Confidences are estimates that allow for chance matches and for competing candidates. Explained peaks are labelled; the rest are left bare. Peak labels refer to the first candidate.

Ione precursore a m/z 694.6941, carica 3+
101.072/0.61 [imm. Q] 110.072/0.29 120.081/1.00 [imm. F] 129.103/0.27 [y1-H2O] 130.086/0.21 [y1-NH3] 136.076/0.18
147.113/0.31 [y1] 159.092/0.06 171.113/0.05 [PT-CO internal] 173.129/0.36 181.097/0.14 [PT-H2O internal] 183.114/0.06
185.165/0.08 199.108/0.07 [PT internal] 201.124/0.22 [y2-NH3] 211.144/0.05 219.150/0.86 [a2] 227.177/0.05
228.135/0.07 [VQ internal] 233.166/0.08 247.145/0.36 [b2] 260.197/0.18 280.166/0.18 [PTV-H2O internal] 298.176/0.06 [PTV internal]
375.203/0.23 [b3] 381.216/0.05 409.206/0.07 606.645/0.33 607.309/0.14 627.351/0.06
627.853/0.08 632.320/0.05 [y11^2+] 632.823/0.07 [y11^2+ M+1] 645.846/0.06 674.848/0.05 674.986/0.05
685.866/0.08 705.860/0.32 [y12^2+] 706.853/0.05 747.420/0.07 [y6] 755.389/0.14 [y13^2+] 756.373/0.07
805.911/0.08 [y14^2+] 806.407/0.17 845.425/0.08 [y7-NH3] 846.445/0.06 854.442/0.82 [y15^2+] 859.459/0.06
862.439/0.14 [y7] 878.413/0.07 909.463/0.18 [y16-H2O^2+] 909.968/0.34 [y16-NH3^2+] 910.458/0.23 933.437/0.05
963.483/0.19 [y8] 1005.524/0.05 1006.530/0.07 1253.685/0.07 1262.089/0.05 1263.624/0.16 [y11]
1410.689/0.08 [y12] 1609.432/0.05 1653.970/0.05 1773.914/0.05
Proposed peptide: FVQPTVFSNVTDEMRIAK
P(correct): 99%
Modified residues: none | Molecular formula: C93H148N24O28S | Calculated monoisotopic mass: 2081.0616 Da | Error: -0.5 ppm | Explained intensity: 68% | Backbone bonds with an ion: 10 of 17 | From protein: Aldehyde dehydrogenase 1A1 (ALDH1A1, P00352) | Organism: Homo sapiens | Order not shown by the fragments: F1-V2, S8-V10, E13-A17

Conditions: This one is from Homo sapiens. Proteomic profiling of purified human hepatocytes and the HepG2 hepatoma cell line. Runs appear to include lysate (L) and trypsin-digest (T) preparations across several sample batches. Conditions of this sample: method: Q Exactive, LC-MS/MS. Dissociation method: HCD.